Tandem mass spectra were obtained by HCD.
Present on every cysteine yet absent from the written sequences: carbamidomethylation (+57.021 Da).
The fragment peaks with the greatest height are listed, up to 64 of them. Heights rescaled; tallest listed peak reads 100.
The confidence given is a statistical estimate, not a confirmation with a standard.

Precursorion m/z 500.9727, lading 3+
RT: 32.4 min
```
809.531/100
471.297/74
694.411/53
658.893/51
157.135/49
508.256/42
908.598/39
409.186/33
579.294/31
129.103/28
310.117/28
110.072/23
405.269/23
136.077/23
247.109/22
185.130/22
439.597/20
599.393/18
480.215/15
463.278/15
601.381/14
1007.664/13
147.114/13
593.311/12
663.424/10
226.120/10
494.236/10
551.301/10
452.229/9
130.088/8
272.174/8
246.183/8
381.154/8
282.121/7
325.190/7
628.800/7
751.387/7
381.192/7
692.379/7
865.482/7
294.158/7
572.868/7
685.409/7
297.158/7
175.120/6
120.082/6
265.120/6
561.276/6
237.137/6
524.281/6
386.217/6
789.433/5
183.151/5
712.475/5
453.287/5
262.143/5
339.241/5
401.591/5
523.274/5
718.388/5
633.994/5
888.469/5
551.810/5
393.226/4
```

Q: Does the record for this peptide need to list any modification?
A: Yes, the peptide bears deamidation on N3.

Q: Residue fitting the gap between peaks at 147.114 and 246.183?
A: The spacing comes out at 99.069. That corresponds to valine (V), residue mass 99.068.

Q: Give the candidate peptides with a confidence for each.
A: LAN(+0.98)GHVVPIKPQVK (almost certain)

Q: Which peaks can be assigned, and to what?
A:
  147.114 y1
  246.183 y2
  471.297 y4
  599.393 y5
  712.475 y6
  809.531 y7
  405.269 y7++
  908.598 y8
  1007.664 y9
  572.868 y10++
  601.381 y11++
  658.893 y12++
  439.597 y12+++
  694.411 y13++
  463.278 y13+++
  185.130 b2
  494.236 b5
  593.311 b6
  297.158 b6++
  692.379 b7
  789.433 b8
  129.103 y1-H2O
  130.088 y1-NH3
  453.287 y4-H2O
  386.217 b8-H2O++
  157.135 a2
  226.120 PQ internal
  237.137 HV internal
  294.158 GHV internal
  310.117 N(+0.98)GH internal
  325.190 PQV internal
  339.241 PIK internal
  381.154 AN(+0.98)GH internal
  393.226 GHVV internal
  409.186 N(+0.98)GHV internal
  663.424 PIKPQV internal
  110.072 immonium H